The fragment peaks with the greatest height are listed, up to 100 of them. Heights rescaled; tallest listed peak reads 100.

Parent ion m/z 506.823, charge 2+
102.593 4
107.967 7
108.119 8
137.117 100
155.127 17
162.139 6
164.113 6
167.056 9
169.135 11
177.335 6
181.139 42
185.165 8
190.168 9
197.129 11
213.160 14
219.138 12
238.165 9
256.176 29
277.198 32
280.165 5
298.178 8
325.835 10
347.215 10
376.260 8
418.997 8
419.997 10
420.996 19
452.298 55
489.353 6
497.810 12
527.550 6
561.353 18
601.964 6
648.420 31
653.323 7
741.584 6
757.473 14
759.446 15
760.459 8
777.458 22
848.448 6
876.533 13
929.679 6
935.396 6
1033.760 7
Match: K[Label:13C(6)15N(2)]VEPVPVTK[Label:13C(6)15N(2)]
ID confidence: 99%
Modified residues: a heavy SILAC label on K1 and a heavy SILAC label on K9
Stretches of unproven order: P4-V5, P6-V7
Annotated peaks: 155.13 is y1 | 256.18 is y2 | 452.30 is y4 | 648.42 is y6 | 777.46 is y7 | 876.53 is y8 | 561.35 is b5 | 757.47 is b7 | 137.12 is y1-H2O | 238.17 is y2-H2O | 759.45 is y7-H2O | 347.22 is b3-H2O | 280.17 is internal PVT-H2O | 298.18 is internal PVT

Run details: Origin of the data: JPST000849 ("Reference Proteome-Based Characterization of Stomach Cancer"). The specimen is from Homo sapiens. Gastric cancer cell lysates mixed with a heavy SILAC-labelled reference proteome, digested, peptides fractionated, and fractions analysed by LC-MS/MS on a Q Exactive. Recorded for this sample: strain: MKN-74; material: cells; health: stomach cancer; fraction: fraction 7. The enzyme used for digestion was trypsin. Tandem mass spectra were obtained on Q Exactive by means of HCD fragmentation.